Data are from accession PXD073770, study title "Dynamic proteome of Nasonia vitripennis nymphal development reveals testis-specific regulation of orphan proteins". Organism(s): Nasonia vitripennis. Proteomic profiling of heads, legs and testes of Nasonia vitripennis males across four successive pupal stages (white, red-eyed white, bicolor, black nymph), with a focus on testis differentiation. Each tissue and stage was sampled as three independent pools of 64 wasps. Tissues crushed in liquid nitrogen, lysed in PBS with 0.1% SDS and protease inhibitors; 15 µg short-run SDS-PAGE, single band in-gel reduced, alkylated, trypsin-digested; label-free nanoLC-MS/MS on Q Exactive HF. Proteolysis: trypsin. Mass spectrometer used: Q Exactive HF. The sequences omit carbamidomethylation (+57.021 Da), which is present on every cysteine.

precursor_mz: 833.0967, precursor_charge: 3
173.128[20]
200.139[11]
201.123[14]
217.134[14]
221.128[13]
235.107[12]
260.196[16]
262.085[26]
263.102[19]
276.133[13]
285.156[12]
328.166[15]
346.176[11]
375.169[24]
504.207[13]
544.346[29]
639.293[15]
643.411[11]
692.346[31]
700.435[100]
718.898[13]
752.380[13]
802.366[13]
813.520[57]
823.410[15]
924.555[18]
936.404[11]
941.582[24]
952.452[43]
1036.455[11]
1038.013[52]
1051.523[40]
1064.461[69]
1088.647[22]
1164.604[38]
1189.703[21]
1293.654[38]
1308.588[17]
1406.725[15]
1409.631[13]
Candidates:
* FDSSLDRDQPFTFQLGVGQVIK, probability 0.99
Formula: C113H173N29O35
Calculated monoisotopic mass: 2496.2649 Da
Precursor error: +1.4 ppm
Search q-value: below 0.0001
Residues the ladder does not order: F1-D2, S3-D8, P10-F11, G18-V20, I21-K22
Ions assigned: 700.44: y7 | 1064.46: b9 | 813.52: y8 | 544.35: y5 | 941.58: y9 | 1088.65: y10 | 1189.70: y11 | 173.13: internal SL-CO | 263.10: b2 | 924.56: y9-NH3 | 1308.59: b11 | 260.20: y2 | 328.17: internal PFT-H2O | 201.12: internal SL | 276.13: internal FQ | 1409.63: b12 | 285.16: internal VGQ | 235.11: a2 | 346.18: internal PFT | 936.40: b8 | 643.41: y6